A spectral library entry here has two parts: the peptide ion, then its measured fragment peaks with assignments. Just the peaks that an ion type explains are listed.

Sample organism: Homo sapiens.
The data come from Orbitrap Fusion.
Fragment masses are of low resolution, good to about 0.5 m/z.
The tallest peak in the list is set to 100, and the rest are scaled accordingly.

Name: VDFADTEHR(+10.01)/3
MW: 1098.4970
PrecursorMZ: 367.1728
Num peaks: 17
110.10 33 Imm-H
120.10 100 Imm-F
167.05 13 y1-18
185.08 51 y1
187.08 18 a2
215.12 6 b2
217.09 15 b4^2
304.16 13 y2-18
322.15 38 y2
451.17 6 y3
552.27 32 y4
553.33 5 y4 iso1
649.27 5 b6
667.26 24 y5
668.30 7 y5 iso1
738.30 25 y6
739.28 11 y6 iso1
Confidence in the match: 99%

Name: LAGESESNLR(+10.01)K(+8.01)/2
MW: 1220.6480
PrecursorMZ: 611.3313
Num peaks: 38
137.08 6 y1-18
155.08 4 y1
157.12 66 a2
185.13 46 b2
242.11 22 b3
321.20 6 y2
343.16 9 a4
371.20 6 b4
426.33 20 y7^2
434.30 5 y3
481.84 9 y8-18^2
490.80 5 y8^2
510.44 13 y9-18^2
519.37 53 y9^2
548.36 10 y4
554.95 57 y10^2
602.44 4 parent-18^2
617.35 5 y5-18
635.39 37 y5
636.36 7 y5 iso1
746.40 4 y6-18
764.42 28 y6
765.40 8 y6 iso1
833.39 11 y7-18
834.52 5 y7-18 iso1
851.43 80 y7
852.40 27 y7 iso1
883.42 5 b9-18
901.37 16 b9
902.38 7 b9 iso1
980.47 14 y8
981.50 8 y8 iso1
1019.47 15 y9-18
1037.46 100 y9
1038.46 50 y9 iso1
1090.43 5 y10-18
1108.48 36 y10
1109.52 22 y10 iso1
Confidence in the match: 99%

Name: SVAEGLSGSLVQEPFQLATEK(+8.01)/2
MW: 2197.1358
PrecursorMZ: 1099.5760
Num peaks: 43
159.11 20 a2
187.08 28 b2
240.14 13 b3-18
258.15 53 b3
284.17 9 y2
369.19 13 b4-18
385.26 27 y3
426.24 33 b5-18
427.25 10 b5-18 iso1
444.24 15 b5
456.27 32 y4
457.25 11 y4 iso1
529.33 12 a6
539.32 16 b6-18
557.33 19 b6
558.27 9 b6 iso1
569.39 28 y5
570.31 11 y5 iso1
626.36 11 b7-18
683.39 10 b8-18
697.42 18 y6
701.35 9 b8
770.43 14 b9-18
924.52 9 y8-17
941.57 100 y8
942.56 56 y8 iso1
1052.58 12 y9-18
1070.56 34 y9
1071.59 27 y9 iso1
1180.62 9 y10-18
1181.58 32 y10-17
1182.61 21 y10-17 iso1
1198.64 40 y10
1199.60 27 y10 iso1
1297.70 43 y11
1298.71 31 y11 iso1
1410.73 18 y12
1411.73 17 y12 iso1
1497.75 11 y13
1554.79 22 y14
1555.78 23 y14 iso1
1641.82 31 y15
1642.82 34 y15 iso1
Confidence in the match: 99%